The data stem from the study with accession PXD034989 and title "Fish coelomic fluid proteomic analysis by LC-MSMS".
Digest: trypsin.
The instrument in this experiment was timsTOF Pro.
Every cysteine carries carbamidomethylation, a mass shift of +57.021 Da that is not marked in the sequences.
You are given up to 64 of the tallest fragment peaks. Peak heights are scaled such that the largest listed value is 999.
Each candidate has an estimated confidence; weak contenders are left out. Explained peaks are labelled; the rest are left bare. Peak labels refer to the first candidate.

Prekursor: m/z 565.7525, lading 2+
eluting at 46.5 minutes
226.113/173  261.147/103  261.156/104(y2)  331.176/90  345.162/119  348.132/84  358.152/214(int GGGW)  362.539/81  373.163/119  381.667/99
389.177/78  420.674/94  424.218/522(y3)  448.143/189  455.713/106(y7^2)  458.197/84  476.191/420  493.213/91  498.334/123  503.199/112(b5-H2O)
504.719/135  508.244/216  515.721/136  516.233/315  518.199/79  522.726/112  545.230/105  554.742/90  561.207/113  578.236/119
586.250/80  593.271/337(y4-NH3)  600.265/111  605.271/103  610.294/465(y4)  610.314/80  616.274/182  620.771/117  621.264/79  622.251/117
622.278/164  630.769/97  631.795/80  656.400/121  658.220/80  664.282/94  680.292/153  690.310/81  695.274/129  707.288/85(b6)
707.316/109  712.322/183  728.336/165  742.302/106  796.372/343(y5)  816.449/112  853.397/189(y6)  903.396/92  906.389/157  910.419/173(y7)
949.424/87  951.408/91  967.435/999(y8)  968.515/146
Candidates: {"YGGGWWYNK": "99%"}
Modified residues: none
Formula: C56H67N13O13
Error: -6.8 ppm
Explained intensity: 36%
Cleavages seen: 7 of 8
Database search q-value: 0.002
From protein: Fibrinogen alpha chain (fga, A0A8C9XMM1)
Protein positions: 670-678
Measured neutral mass: 1129.490 Da